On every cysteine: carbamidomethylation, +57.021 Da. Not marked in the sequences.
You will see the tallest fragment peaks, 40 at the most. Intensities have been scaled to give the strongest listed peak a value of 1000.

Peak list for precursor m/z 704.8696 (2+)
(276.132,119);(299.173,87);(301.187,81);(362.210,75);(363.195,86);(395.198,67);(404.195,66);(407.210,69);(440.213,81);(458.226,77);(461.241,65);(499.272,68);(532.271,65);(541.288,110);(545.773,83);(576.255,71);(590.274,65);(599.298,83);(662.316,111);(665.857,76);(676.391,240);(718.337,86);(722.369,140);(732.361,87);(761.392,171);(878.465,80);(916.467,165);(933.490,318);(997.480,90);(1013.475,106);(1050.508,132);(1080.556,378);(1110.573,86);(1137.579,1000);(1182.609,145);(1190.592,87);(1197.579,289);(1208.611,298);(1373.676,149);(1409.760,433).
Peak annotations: y6 = 676.39 | y8 = 933.49 | y9 = 1080.56 | y10 = 1137.58 | y11 = 1208.61 | y8-NH3 = 916.47 | y9-NH3^2+ = 532.27 | int. AGFQ = 404.20 | int. QESI = 458.23
Matches: {"SLAGFQESILTDK": "probable"}
PTMs: none; Molecular formula: C62H101N15O22; Calculated monoisotopic mass: 1407.7246 Da; Precursor mass error: +0.1 ppm; Share of listed intensity explained: 43%; Bonds covered: 5 of 12; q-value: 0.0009; Organism: Homo sapiens; Residues the ladder does not order: S1-L2, Q6-E7, S8-K13

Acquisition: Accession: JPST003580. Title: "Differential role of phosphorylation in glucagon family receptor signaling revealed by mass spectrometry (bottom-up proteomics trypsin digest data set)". The sample analysed here came from Homo sapiens. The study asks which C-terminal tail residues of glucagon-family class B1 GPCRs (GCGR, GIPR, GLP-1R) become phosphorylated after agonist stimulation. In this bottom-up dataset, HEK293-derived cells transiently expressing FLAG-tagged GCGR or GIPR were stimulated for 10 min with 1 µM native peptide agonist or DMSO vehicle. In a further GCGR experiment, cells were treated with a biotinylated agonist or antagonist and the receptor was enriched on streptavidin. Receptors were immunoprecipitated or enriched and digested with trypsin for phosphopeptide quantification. The digesting enzyme was trypsin.